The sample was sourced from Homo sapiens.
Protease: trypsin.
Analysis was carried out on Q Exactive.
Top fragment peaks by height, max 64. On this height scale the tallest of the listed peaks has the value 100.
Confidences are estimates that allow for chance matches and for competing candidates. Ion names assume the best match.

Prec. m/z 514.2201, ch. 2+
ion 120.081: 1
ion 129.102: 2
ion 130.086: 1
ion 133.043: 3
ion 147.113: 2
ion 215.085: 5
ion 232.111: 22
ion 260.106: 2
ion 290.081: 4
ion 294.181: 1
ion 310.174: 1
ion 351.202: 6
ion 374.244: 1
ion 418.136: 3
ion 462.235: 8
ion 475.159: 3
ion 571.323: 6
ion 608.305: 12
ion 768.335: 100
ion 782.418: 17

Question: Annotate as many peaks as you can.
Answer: y1 +K at 147.113; y2 +F at 294.181; y3 +G at 351.202; y5 +EQ at 608.305; y6 +C(+57.02) at 768.335; b2 +C(+57.02)V at 260.106; y1-18 at 129.102; y1-17 at 130.086; y4-17 at 462.235; a1 at 133.043; a2 at 232.111; int(C(+57.02)E) at 290.081; int(C(+57.02)EQ) at 418.136; int(C(+57.02)EQG) at 475.159; imm F at 120.081

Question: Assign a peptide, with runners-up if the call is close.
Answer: C(+57.02)VC(+57.02)EQGFK
P(correct): 99%